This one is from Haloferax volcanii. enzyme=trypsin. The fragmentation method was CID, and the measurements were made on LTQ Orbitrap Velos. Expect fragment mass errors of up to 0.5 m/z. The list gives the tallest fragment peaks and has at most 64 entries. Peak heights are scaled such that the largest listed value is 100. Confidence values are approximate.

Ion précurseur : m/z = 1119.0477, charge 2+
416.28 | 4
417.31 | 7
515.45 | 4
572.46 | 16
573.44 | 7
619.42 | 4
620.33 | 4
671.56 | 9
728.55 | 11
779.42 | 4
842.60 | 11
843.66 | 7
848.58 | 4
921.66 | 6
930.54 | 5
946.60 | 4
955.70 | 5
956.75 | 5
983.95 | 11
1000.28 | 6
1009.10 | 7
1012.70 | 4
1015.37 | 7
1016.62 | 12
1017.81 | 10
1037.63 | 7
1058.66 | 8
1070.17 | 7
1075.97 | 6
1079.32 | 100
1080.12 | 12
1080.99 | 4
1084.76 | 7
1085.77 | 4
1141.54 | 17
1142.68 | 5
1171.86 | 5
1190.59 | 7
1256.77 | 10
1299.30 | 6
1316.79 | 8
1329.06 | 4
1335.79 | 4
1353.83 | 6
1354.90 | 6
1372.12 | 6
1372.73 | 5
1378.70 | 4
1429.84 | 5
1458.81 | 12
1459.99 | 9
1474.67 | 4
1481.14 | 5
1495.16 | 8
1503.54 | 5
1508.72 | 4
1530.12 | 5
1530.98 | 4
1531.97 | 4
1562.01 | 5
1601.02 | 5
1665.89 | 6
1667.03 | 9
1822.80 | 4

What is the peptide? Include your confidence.
TLYMQAASDGDELNGVGVIQR
Reliability: very high, 98%
Other candidates: n/a

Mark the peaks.
572.46 -> y5, 1458.81 -> y14, 842.60 -> y8, 728.55 -> y7, 1256.77 -> y12, 1459.99 -> y14 13C, 671.56 -> y6, 843.66 -> y8 13C, 573.44 -> y5 13C, 1084.76 -> y10, 1665.89 -> b16, 1353.83 -> y13-H2O, 955.70 -> y9, 1601.02 -> y16, 930.54 -> y18^2, 1378.70 -> b13-NH3, 779.42 -> b7, 620.33 -> b5-NH3, 1085.77 -> y10 13C, 515.45 -> y4, 619.42 -> b5-H2O, 416.28 -> y3, 848.58 -> b8-H2O

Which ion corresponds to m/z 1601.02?
Identity of m/z 1601.02: y16 - the last 16 residues (AASDGDELNGVGVIQR), charge 1+.